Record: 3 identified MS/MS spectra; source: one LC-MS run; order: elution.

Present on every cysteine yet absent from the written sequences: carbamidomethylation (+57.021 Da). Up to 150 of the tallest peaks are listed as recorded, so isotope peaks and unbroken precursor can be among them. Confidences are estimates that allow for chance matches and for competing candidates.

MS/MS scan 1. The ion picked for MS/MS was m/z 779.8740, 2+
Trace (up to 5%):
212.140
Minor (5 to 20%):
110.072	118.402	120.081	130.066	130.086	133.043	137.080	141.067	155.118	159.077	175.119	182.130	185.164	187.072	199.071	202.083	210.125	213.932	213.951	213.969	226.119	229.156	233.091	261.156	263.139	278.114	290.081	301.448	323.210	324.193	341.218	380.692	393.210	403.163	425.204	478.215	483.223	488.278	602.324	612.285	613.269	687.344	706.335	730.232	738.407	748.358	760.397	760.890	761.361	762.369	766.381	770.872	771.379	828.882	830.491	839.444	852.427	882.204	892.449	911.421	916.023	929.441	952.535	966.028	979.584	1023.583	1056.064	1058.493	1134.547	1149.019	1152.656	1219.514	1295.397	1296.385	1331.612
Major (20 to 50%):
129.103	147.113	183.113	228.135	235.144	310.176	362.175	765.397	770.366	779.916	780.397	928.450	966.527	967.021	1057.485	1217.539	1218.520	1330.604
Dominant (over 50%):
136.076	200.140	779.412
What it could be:
1. QVICEYYNNLNK selected as M+1, 0.99
Modified residues: only the fixed ones
Explained intensity: 47%
Backbone bonds with an ion: 9 of 11
Fragment annotation: 147.113: y1 | 261.156: y2 | 488.278: y4 | 602.324: y5 | 765.397: y6 | 928.450: y7 | 1057.485: y8 | 1217.539: y9 | 1330.604: y10 | 228.135: b2 | 341.218: b3 | 129.103: y1-18 | 130.086: y1-17 | 748.358: y6-17 | 911.421: y7-17 | 706.335: y11-18(2+) | 210.125: b2-18 | 323.210: b3-18 | 324.193: b3-17 | 612.285: b5-18 | 613.269: b5-17 | 200.140: a2 | 770.366: precursor-18(2+) | 278.114: int. YN | 290.081: int. CE | 403.163: int. ICE | 133.043: immonium C(cam) | 136.076: immonium Y | 137.080: immonium Y 13C | 770.872: precursor-18(2+) 13C | 771.379: precursor-18(2+) 13C2 | 1058.493: y8 13C | 1331.612: y10 13C

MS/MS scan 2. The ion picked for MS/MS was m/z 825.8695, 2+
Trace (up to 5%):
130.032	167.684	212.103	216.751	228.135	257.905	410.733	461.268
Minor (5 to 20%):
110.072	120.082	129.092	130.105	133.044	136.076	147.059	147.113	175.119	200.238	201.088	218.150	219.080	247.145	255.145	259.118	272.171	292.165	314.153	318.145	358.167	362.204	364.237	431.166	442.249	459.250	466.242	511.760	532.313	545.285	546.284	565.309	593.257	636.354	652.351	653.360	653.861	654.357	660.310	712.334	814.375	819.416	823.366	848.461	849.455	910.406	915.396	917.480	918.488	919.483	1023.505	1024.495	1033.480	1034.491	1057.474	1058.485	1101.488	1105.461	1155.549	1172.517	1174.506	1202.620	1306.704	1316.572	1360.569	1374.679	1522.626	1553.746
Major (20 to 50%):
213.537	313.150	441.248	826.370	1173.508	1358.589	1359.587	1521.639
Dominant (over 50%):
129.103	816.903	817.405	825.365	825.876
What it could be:
1. KYGEDFSYDLCPR selected as M+1, 0.99
Modified residues: only the fixed ones
Explained intensity: 25%
Backbone bonds with an ion: 10 of 12
Fragment annotation: 175.119: y1 | 272.171: y2 | 545.285: y4 | 660.310: y5 | 823.366: y6 | 910.406: y7 | 1057.474: y8 | 1172.517: y9 | 1358.589: y11 | 1521.639: y12 | 292.165: b2 | 593.257: b5 | 1105.461: b9 | 255.145: y2-17 | 1360.569: b11-18 | 825.365: precursor(2+) | 120.082: immonium F | 133.044: immonium C(cam) | 136.076: immonium Y | 546.284: y4 13C | 1058.485: y8 13C | 1359.587: y11 13C

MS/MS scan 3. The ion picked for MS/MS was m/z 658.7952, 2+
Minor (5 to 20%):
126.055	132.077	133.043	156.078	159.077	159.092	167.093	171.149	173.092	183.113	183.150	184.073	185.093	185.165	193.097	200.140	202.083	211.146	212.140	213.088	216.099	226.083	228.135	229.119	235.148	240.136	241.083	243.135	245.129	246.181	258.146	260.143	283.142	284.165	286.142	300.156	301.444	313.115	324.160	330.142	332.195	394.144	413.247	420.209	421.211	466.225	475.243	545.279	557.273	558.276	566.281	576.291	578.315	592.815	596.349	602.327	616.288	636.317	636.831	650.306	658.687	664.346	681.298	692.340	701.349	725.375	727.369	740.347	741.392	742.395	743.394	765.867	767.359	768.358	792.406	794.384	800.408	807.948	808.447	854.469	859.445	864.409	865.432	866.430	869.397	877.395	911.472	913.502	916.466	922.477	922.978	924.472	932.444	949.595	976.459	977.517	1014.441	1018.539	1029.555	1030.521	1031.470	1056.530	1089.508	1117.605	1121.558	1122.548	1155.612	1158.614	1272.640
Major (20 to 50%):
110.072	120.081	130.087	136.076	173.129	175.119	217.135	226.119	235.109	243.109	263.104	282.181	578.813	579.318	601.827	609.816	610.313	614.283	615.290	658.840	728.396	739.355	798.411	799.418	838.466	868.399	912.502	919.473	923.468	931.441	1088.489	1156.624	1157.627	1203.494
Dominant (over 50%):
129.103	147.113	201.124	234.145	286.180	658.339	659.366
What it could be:
1. IDGYEYTWNR, 0.90
Modified residues: none
Precursor mass error: -5.7 ppm
Explained intensity: 13%
Backbone bonds with an ion: 8 of 9
Cleavage: one end was not made by the enzyme
Fragment annotation: 175.119: y1 | 475.243: y3 | 576.291: y4 | 739.355: y5 | 868.399: y6 | 1031.470: y7 | 1088.489: y8 | 1203.494: y9 | 229.119: b2 | 286.142: b3 | 1014.441: y7-17 | 201.124: a2 | 258.146: a3 | 136.076: immonium Y | 159.092: immonium W | 869.397: y6 13C

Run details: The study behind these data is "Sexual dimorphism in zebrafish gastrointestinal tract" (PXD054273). Species: Danio rerio. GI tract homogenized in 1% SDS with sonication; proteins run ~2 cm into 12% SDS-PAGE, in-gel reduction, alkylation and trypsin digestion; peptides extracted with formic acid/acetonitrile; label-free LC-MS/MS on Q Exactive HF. Recorded for this sample: material: gastrointestinal tract. The proteins were cleaved with trypsin. The instrument was Q Exactive HF, and the fragmentation method was HCD.